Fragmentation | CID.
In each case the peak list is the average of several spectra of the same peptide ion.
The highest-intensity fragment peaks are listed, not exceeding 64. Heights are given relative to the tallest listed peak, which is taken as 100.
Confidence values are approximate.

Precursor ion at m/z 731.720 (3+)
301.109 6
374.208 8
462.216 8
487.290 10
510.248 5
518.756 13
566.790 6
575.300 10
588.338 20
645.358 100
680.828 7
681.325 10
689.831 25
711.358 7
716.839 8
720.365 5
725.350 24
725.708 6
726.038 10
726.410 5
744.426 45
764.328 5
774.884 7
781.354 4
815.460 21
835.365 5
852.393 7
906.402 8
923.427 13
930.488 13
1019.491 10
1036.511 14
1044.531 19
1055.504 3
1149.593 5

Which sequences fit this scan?
QGLDMHVAALINDAVGTLAGAR
Chance of being right: 0.99
Other contenders: none

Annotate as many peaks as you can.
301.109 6 int NDA
374.208 8 y(4)
462.216 8 b(9) 2+
487.290 10 y(5)
510.248 5 b(10)-NH3 2+
518.756 13 b(10) 2+
566.790 6 b(11)-NH3 2+
575.300 10 b(11) 2+
588.338 20 y(6)
645.358 100 y(7)
680.828 7 b(13)-H2O 2+
681.325 10 b(13)-NH3 2+
689.831 25 b(13) 2+
711.358 7 none
716.839 8 b(14)-NH3 2+
720.365 5 none
725.350 24 b(14) 2+
725.708 6 p-H2O 3+
726.038 10 p-NH3 3+
726.410 5 y(8)-H2O
744.426 45 y(8)
764.328 5 b(7)-NH3
774.884 7 b(15) 2+
781.354 4 b(7)
815.460 21 y(9)
835.365 5 b(8)-NH3
852.393 7 b(8)
906.402 8 b(9)-NH3
923.427 13 b(9)
930.488 13 y(10)
1019.491 10 b(10)-NH3
1036.511 14 b(10)
1044.531 19 y(11)
1055.504 3 none
1149.593 5 b(11)